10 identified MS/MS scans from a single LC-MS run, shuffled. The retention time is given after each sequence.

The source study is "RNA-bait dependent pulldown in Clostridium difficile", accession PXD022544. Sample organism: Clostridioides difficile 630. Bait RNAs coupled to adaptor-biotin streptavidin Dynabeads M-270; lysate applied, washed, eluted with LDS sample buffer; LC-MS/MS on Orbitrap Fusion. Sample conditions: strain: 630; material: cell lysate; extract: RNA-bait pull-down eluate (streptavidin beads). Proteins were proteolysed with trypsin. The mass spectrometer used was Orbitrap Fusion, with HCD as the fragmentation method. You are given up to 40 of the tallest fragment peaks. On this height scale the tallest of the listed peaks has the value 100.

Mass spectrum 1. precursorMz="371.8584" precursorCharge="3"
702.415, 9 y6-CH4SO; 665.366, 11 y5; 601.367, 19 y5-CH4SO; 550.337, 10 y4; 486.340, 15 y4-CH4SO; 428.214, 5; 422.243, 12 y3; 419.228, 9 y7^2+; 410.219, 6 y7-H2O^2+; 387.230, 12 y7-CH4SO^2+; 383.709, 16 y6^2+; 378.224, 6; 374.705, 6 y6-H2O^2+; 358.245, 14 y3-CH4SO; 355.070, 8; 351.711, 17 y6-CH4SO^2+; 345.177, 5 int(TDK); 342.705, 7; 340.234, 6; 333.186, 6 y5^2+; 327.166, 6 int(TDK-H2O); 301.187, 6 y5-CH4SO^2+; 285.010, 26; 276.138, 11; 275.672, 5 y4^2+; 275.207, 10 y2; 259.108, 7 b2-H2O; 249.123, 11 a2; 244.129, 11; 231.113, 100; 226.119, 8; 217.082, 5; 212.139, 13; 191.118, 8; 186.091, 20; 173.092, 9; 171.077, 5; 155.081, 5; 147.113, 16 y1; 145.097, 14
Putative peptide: EFATDKM(ox)KK
Reliability: 99%
tR = 13.4 min

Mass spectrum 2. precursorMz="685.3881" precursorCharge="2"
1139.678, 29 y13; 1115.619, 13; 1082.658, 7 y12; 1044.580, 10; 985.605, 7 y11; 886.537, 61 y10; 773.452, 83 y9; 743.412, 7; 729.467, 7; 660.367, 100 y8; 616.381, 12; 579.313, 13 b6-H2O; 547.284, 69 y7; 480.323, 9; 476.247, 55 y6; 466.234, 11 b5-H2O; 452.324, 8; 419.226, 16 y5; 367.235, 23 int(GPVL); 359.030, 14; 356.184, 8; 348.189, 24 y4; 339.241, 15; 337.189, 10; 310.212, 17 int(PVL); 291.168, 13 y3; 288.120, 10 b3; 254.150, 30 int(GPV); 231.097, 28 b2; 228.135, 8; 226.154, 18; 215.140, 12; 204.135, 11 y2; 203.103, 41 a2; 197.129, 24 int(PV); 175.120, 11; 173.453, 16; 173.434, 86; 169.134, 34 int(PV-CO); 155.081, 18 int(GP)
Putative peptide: TEGPVLILAGAGSGK
Reliability: 99%
tR = 31.1 min

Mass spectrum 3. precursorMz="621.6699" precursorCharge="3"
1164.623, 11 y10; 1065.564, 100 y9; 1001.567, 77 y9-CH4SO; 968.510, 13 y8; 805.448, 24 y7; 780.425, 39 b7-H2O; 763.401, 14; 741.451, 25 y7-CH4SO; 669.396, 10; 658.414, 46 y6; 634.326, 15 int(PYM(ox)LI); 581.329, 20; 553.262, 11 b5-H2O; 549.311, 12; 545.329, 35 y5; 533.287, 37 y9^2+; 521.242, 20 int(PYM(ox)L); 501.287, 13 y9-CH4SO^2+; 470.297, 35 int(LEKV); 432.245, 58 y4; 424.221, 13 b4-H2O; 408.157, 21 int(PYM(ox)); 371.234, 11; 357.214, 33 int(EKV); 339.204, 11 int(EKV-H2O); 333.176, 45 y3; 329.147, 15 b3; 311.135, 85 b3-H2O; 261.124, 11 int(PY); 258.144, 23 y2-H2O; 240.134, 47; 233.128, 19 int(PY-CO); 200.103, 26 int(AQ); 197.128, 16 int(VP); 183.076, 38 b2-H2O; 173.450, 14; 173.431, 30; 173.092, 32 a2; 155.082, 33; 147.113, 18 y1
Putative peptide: EAQLEKVPYM(ox)LIVGEK
Reliability: 99%
tR = 30.0 min

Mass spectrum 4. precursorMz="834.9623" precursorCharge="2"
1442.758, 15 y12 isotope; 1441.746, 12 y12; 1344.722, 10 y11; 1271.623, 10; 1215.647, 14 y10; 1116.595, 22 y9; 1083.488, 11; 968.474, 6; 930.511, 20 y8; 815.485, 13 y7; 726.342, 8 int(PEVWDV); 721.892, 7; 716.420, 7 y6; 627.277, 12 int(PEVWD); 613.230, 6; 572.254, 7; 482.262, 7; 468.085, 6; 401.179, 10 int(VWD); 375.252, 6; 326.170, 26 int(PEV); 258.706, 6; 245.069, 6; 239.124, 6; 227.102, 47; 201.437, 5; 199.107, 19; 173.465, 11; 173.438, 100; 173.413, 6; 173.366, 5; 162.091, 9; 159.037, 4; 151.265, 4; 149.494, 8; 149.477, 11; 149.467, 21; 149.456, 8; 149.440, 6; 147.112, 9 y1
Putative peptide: VKPEVWDVLEDVIK
Reliability: 99%
tR = 36.9 min

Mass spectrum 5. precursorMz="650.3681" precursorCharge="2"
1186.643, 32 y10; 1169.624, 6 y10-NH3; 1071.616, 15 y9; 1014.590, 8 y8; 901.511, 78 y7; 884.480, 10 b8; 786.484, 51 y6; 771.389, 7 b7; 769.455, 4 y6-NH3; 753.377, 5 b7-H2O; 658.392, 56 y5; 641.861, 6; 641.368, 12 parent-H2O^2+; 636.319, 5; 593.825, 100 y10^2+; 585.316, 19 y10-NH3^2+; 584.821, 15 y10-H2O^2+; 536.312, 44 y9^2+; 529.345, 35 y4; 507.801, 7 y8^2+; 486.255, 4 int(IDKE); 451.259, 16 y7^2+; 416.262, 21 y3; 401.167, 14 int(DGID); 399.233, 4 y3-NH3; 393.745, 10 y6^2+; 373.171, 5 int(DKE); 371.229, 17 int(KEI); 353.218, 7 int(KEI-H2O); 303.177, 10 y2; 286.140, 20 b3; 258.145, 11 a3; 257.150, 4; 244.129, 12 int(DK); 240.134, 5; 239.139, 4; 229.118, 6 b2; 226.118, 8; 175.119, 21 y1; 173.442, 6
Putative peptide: IDGIDKEILQR
Reliability: 99%
tR = 25.6 min

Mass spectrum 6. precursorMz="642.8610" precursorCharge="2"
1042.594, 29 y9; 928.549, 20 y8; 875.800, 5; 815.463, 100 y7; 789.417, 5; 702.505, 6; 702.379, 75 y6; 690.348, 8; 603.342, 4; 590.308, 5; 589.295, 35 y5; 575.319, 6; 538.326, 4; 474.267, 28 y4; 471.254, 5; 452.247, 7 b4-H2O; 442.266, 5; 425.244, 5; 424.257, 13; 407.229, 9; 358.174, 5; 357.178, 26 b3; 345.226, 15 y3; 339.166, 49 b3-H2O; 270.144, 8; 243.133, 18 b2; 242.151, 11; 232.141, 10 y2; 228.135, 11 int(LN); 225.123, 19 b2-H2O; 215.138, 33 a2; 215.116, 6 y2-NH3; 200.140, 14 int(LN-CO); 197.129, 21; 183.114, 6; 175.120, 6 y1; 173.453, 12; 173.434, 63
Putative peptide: ELNILLDEIGR
Reliability: 99%
tR = 35.1 min

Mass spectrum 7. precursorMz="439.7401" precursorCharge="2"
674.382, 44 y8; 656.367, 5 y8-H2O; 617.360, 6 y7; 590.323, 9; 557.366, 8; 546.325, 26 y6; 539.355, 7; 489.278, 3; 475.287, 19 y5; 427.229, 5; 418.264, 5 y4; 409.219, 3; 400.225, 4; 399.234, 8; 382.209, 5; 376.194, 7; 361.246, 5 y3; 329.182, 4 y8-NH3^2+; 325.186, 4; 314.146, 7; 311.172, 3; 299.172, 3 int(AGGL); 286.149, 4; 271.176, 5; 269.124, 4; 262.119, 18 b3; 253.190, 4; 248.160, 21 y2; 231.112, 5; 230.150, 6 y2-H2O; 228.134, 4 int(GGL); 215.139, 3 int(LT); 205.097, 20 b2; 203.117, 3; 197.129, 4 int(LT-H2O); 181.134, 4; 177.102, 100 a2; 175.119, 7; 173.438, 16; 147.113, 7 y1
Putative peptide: GFGAAGGLTK
Reliability: 99%
tR = 23.0 min

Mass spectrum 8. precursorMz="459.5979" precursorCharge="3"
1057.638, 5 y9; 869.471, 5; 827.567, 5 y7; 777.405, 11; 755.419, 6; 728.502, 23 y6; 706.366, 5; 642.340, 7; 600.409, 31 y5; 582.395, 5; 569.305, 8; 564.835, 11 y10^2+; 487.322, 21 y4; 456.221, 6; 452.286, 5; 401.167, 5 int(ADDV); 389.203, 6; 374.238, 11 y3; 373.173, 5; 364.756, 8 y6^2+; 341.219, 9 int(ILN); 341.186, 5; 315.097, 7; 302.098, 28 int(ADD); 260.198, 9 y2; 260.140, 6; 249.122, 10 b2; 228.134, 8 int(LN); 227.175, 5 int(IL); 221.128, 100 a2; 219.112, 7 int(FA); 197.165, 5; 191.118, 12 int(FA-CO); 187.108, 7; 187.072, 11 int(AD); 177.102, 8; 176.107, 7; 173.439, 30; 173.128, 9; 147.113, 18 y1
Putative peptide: TFADDVKILNIK
Reliability: 99%
tR = 30.6 min

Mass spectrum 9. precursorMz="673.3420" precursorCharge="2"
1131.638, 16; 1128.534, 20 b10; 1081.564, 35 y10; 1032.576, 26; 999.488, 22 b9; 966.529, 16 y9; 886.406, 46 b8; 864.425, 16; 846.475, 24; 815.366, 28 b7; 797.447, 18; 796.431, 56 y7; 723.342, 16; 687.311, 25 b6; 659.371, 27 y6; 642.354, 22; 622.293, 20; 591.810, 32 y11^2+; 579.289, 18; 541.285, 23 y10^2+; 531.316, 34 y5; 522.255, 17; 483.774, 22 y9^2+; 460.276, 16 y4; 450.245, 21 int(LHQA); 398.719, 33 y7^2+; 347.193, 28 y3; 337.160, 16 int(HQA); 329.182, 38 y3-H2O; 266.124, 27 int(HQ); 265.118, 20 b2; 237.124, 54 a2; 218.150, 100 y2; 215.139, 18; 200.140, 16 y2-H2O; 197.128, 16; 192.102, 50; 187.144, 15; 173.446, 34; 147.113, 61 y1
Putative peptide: YTDGLHQAIEAK
Reliability: 99%
tR = 21.5 min

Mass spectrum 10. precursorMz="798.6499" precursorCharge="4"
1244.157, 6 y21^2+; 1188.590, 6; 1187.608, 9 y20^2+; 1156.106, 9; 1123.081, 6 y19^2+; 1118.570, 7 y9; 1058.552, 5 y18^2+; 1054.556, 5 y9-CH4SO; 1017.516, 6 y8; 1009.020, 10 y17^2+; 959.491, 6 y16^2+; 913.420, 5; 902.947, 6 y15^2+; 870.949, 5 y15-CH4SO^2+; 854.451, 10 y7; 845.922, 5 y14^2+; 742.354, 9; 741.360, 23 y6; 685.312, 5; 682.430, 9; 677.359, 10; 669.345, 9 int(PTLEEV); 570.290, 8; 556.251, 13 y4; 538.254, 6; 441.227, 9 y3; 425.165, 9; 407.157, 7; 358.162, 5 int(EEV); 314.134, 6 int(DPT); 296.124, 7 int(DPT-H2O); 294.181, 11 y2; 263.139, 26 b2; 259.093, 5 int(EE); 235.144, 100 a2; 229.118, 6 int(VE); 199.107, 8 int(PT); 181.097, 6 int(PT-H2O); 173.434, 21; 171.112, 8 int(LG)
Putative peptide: YVEDPTLEEVVINKSDLETYLGKDM(ox)FK
Reliability: 99%
tR = 33.6 min